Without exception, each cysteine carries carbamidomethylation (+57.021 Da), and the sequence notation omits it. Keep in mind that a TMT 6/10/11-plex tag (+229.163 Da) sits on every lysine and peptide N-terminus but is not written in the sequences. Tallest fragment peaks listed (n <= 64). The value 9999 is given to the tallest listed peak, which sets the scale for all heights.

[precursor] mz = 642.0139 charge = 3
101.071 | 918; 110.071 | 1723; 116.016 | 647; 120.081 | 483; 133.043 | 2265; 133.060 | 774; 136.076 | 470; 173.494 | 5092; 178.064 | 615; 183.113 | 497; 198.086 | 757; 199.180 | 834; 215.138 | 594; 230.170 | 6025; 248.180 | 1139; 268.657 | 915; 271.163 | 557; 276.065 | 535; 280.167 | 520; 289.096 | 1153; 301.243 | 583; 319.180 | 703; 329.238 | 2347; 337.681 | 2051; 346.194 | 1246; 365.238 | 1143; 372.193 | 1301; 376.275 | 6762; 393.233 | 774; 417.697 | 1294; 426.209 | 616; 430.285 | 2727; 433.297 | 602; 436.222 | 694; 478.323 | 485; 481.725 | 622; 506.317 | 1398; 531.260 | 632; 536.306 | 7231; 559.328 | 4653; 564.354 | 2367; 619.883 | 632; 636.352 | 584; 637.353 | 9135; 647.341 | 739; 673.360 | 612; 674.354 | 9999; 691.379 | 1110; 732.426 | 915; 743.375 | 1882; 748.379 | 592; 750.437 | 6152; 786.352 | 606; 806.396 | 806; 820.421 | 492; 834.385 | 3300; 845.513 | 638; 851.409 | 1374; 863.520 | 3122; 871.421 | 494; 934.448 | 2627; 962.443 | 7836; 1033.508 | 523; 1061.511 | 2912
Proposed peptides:
1) VTEDCQVLLTCK: 99%
PTMs: only the fixed ones
Elemental formula: C76[13C]8H144N18[15N]2O26S2
Monoisotopic mass: 1923.0211 Da
Precursor error: -0.6 ppm
Explained intensity: 69%
Backbone bonds with an ion: 11 of 11
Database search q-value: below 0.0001
Protein's organism: Sus scrofa
Measured neutral mass: 1923.020 Da
Assigned peaks: 376.275 y1+ | 536.306 y2+ | 268.657 y2++ | 637.353 y3+ | 319.180 y3++ | 750.437 y4+ | 863.520 y5+ | 329.238 b1+ | 430.285 b2+ | 559.328 b3+ | 674.354 b4+ | 834.385 b5+ | 962.443 b6+ | 1061.511 b7+ | 732.426 y4-H2O+ | 845.513 y5-H2O+ | 301.243 a1+ | 806.396 a5+ | 934.448 a6+ | 215.138 int LT | 276.065 int DC | 289.096 int CQ | 101.071 immonium Q | 133.043 immonium C(cam) | 230.170 whole tag

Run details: The analysed material came from Sus scrofa domesticus. Myocardial proteins were digested with trypsin on 30K filters and labelled with TMT10plex. Peptides were separated on a 50 cm C18 nano-column with a 300 min gradient and analysed on an Orbitrap Fusion by DDA with HCD fragmentation. Sample details: strain: Large White; material: myocardial tissue. Digest: trypsin. These are HCD spectra acquired on Orbitrap Fusion.